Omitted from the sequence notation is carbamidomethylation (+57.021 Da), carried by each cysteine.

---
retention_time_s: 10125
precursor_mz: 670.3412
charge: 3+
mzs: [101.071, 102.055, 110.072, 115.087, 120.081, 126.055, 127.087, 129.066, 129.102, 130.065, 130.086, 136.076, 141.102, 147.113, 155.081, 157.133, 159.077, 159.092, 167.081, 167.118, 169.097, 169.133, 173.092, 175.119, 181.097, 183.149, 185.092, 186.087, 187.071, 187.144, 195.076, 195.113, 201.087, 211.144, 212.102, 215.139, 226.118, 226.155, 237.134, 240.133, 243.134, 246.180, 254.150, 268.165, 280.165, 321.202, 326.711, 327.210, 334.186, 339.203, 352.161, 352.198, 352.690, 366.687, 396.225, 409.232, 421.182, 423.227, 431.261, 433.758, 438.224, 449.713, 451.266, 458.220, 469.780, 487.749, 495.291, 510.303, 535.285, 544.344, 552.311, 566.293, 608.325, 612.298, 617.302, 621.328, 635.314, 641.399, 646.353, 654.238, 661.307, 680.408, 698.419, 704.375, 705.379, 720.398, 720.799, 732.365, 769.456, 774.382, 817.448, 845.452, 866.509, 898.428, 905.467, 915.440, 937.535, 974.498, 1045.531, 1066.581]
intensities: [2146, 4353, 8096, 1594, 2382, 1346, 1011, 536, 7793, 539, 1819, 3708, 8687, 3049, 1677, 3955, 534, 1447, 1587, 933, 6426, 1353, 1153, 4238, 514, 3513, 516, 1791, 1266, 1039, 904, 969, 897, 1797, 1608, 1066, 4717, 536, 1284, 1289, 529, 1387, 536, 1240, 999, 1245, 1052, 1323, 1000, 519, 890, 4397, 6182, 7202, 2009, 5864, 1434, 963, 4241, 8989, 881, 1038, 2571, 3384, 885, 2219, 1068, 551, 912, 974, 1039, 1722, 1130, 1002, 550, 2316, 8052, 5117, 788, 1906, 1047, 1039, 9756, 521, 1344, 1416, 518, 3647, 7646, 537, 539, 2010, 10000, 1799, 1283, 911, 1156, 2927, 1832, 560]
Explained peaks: 866.509 [y9]; 698.419 [y7]; 433.758 [y9 2+]; 141.102 [int. AP-CO]; 110.072 [imm. H]; 635.314 [b6-H3PO4]; 129.102 [y1-H2O]; 769.456 [y8]; 366.687 [b7-H3PO4 2+]; 169.097 [int. AP]; 641.399 [y6]; 226.118 [int. PAG]; 352.198 [b3]; 102.055 [imm. E]; 431.261 [y4]; 732.365 [b7-H3PO4]; 183.149 [int. PL-CO]; 147.113 [y1]; 974.498 [b9-H3PO4]; 451.266 [b4]; 487.749 [b9-H3PO4 2+]; 101.071 [imm. Q]; 845.452 [b8-H3PO4]; 396.225 [int. PLGQ]; 1045.531 [b10-H3PO4]; 130.086 [y1-NH3]; 211.144 [int. PL]; 186.087 [int. GQ]; 566.293 [b5]; 155.081 [int. GP]; 246.180 [y2]; 240.133 [int. APA]; 237.134 [int. HV]; 321.202 [y6 2+]; 268.165 [int. GPL]; 173.092 [int. EA-CO]; 495.291 [int. PLGQV]; 215.139 [b2]; 187.144 [a2]; 127.087 [int. GP-CO]; 334.186 [b3-H2O]; 544.344 [y5]; 423.227 [b8-H3PO4 2+]; 201.087 [int. EA]; 352.161 [int. HVD]; 1066.581 [y11]; 129.066 [int. AG]; 243.134 [int. LE]; 339.203 [int. AGPL]
Hits:
1. LTHVDS[+79.9663]PLEAPAGPLGQVK 0.99
Modified residues: phosphorylation on S6
Chemical formula: C86H142N23O30P
Calculated monoisotopic mass: 2008.0031 Da
Intensity explained: 68%
Bonds covered: 13 of 18
Organism: Homo sapiens

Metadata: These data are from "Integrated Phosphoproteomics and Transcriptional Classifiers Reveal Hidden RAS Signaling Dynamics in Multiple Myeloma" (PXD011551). The material is from Homo sapiens. Experimental condition: health: multiple myeloma; strain: AMO-1; extract: phosphopeptide enrichment (Fe3+-IMAC). Proteolysis: trypsin. Which instrument and fragmentation? Q Exactive Plus and HCD.